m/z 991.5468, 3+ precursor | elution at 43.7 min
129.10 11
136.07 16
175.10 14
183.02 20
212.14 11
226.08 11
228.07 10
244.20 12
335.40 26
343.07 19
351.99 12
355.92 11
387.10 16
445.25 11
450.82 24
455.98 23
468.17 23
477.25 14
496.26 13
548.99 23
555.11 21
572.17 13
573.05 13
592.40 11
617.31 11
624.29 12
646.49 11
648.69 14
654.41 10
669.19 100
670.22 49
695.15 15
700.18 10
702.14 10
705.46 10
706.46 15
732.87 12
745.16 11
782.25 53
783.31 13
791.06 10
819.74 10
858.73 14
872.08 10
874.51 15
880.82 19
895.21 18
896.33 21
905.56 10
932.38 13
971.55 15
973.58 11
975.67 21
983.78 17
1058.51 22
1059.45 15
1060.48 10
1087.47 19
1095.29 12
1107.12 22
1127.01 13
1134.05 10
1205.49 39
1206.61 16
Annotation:
387.10: y3
572.17: y5
669.19: y6
1058.51: y9
1205.49: y10
1087.47: y20++
705.46: b13++
455.98: b4-NH3
555.11: b5-NH3 or y5-NH3
782.25: y7 or y14++
670.22: y6 isotope
1059.45: y9 isotope
1206.61: y10 isotope
Peptide: QAC[Carbamidomethyl]LVNLTADPILSGTLFYLLPQGLVR
Certainty: 0.90
Mods: carbamidomethylation on C3
Precursor mass error: -0.6 ppm
Backbone bonds with an ion: 7 of 26
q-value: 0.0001
Taxon: Drosophila melanogaster
Measured neutral mass: 2971.619 Da
Residues whose order the peaks leave open: Q1-L7, T8-L13, S14-L17, Y19-L21, Q23-G24, L25-R27

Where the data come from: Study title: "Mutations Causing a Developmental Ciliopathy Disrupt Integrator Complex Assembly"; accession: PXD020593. The study covers Drosophila melanogaster and Homo sapiens. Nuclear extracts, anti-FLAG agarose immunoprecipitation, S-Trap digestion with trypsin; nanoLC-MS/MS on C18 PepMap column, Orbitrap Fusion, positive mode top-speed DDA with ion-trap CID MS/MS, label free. Conditions of this sample: strain: S2. Peptides were generated by digestion with trypsin. Source instrument: Orbitrap Fusion. Low-resolution MS/MS; allow 0.5 m/z on fragment masses.